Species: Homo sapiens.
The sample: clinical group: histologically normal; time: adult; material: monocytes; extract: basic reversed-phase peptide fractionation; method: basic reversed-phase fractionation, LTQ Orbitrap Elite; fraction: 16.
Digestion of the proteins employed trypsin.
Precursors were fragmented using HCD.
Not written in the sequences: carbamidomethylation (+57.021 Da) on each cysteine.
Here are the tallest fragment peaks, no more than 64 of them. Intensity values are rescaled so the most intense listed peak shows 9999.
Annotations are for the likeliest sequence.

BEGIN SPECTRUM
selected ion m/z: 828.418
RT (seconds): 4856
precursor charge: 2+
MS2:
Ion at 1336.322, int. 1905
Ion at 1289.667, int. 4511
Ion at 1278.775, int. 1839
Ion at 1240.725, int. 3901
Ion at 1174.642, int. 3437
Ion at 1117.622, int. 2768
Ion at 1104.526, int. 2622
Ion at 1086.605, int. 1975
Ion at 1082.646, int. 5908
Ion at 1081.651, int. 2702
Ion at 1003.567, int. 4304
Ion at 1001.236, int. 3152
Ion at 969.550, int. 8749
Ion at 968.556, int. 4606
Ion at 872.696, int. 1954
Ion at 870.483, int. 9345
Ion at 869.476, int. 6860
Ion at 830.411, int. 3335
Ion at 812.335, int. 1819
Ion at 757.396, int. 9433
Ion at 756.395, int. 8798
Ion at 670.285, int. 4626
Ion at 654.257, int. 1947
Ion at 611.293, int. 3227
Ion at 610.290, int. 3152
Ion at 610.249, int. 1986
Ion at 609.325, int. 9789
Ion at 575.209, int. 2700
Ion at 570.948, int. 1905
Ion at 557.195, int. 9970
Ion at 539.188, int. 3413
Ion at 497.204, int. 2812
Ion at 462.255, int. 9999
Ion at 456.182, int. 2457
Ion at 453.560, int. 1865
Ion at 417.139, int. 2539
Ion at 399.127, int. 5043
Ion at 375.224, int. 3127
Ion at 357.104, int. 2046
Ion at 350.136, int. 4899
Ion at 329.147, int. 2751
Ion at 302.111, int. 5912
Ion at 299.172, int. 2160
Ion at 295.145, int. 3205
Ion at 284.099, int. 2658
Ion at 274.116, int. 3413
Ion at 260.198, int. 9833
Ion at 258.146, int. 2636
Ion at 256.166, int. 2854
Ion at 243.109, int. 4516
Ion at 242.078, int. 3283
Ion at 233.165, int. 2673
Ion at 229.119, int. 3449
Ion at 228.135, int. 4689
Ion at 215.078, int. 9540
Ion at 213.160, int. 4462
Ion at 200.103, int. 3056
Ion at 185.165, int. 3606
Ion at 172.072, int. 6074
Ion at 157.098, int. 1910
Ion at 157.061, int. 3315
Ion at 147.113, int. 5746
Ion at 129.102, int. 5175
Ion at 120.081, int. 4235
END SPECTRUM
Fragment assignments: 462.255 y4; 557.195 b6-H2O; 260.198 y2; 609.325 y5; 215.078 b2; 756.395 y6; 869.476 y7; 302.111 b3; 147.113 y1; 129.102 y1-H2O; 399.127 b4-H2O; 350.136 int FSD; 670.285 b7-H2O; 968.556 y8; 213.160 int LV; 120.081 immonium F; 185.165 int LV-CO; 229.119 int DL; 274.116 a3; 295.145 int FF; 375.224 y3; 497.204 int FFSD; 575.209 b6; 284.099 b3-H2O; 417.139 b4
First choice: [Carbamyl]-GNSDGTLVLFFSDLK [0.99]
Monoisotopic mass: 1654.8203 Da
Matched intensity: 50%
Source protein: 2'-5'-oligoadenylate synthase 2 (OAS2, P29728)
Order taken from the database: G1-N2, G5-T6